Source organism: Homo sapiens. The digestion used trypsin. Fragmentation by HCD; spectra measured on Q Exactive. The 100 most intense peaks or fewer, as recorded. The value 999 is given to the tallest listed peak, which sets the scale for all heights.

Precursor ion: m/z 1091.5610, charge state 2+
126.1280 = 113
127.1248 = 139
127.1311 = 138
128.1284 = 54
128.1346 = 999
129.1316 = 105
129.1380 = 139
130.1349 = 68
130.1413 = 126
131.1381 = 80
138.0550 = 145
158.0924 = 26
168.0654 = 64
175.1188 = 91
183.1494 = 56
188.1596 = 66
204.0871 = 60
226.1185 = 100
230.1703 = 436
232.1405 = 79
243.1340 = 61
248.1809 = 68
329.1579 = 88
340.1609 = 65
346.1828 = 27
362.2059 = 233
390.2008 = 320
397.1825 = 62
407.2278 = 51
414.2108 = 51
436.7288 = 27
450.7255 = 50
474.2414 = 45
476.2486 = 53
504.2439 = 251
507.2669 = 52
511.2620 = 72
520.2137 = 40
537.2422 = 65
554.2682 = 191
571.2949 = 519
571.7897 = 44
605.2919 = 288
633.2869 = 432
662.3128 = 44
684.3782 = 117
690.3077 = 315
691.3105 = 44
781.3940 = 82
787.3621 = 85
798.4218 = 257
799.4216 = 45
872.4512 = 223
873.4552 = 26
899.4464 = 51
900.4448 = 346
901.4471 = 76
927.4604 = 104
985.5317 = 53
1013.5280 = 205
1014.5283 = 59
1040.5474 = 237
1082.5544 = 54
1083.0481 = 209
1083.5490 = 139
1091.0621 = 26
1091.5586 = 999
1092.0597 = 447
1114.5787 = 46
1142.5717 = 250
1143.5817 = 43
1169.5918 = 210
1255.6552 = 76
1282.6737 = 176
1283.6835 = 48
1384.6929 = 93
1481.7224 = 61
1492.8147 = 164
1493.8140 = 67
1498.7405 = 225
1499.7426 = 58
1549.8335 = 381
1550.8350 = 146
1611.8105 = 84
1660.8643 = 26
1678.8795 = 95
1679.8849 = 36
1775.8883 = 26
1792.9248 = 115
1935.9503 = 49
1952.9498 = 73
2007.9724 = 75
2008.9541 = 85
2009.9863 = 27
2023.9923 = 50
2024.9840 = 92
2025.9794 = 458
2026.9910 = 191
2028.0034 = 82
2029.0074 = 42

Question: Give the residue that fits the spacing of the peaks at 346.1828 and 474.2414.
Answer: For a gap of 128.0586, the match is glutamine (Q), with residue mass 128.0586.

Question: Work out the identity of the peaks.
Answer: y1 +R = 175.1188; y2 +G = 232.1405; y3 +N = 346.1828; y4 +Q = 474.2414; y5 +P = 571.2949; y6 +L = 684.3782; y7 +N = 798.4218; y8 +E = 927.4604; y9 +L = 1040.5474; y10 +E = 1169.5918; y11 +L = 1282.6737; y13 +PI = 1492.8147; y14 +G = 1549.8335; y15 +E = 1678.8795; y16 +N = 1792.9248; b1 +(tmt)-C(cam) = 390.2008; b2 +N = 504.2439; b3 +E = 633.2869; b4 +G = 690.3077; b5 +P = 787.3621; b6 +I = 900.4448; b7 +L = 1013.5280; b8 +E = 1142.5717; b9 +L = 1255.6552; b10 +E = 1384.6929; b11 +N = 1498.7405; b12 +L = 1611.8105; y1-NH3 = 158.0924; y3-NH3 = 329.1579; y5-NH3 = 554.2682; y7-NH3 = 781.3940; y15-H2O = 1660.8643; y16-NH3 = 1775.8883; b11-NH3 = 1481.7224; a1 = 362.2059; a2 = 476.2486; a3 = 605.2919; a4 = 662.3128; a6 = 872.4512; a7 = 985.5317; a8 = 1114.5787; parent-H2O^2+ = 1082.5544; parent-NH3^2+ = 1083.0481; parent^2+ = 1091.5586; int PQ = 226.1185; int LE = 243.1340; int PQN = 340.1609; int PQNG = 397.1825; tag ion = 230.1703; reporter = 126.1280; reporter = 127.1248; reporter = 127.1311; reporter = 128.1284; reporter = 128.1346; reporter = 129.1316; reporter = 129.1380; reporter = 130.1349; reporter = 130.1413; reporter = 131.1381; b4 isotope = 691.3105; y7 isotope = 799.4216; a6 isotope = 873.4552; b6 isotope = 901.4471; b7 isotope = 1014.5283; parent-NH3^2+ isotope = 1083.5490; parent^2+ isotope = 1092.0597; b8 isotope = 1143.5817; y11 isotope = 1283.6835; y13 isotope = 1493.8140; b11 isotope = 1499.7426; y14 isotope = 1550.8350; y15 isotope = 1679.8849

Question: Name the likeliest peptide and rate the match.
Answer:
* (tmt)-C(cam)NEGPILELENLPQNGR 99%

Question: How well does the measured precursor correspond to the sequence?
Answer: m/z (calc) = 1091.5598; error = +1.1 ppm.

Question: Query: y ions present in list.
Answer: y1, y2, y3, y4, y5, y6, y7, y8, y9, y10, y11, y13, y14, y15 and y16.